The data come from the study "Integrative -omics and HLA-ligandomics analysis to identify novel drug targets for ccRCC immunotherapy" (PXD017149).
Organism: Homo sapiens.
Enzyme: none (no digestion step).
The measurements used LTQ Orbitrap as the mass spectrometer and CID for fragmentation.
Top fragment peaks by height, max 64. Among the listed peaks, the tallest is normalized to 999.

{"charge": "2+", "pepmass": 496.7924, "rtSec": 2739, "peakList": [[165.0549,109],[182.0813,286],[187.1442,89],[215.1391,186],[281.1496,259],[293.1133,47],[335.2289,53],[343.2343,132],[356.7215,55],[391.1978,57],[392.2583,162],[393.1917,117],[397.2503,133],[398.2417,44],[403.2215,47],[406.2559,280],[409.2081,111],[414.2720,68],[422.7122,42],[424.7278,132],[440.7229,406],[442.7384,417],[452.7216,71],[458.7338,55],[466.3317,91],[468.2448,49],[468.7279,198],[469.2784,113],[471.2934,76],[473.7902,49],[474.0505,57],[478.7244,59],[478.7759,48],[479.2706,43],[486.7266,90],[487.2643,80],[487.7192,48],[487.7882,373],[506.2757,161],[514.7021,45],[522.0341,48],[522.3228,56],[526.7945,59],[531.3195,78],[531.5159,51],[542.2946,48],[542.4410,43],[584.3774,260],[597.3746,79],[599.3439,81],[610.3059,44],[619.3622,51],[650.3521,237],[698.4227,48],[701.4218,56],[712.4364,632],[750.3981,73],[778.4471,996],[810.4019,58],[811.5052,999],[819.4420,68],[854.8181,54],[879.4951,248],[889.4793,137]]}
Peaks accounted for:
- 182.08: y1 +Y
- 281.15: y2 +V
- 409.21: y3 +Q
- 650.35: y6 +AGL
- 778.45: y7 +K
- 879.50: y8 +T
- 215.14: b2 +IT
- 343.23: b3 +K
- 414.27: b4 +A
- 471.29: b5 +G
- 584.38: b6 +L
- 712.44: b7 +Q
- 356.72: b7++
- 811.51: b8 +V
- 406.26: b8++
- 391.20: y3-H2O
- 187.14: a2
- 487.79: precursor-H2O++
- 398.24: int(GLQV)
Rank 1: ITKAGLQVY [confident, 99%]
Mods: none
Chemical formula: C46H77N11O13
Precursor error: +0.0 ppm
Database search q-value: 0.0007
Species: Homo sapiens
Stretches of unproven order: none
Another precursor seems to contribute: ATAELIMSR, 2+, precursor 496.27. Ions: y3 393.19, y4 506.28, b6 599.34, y5 619.36, y7 819.44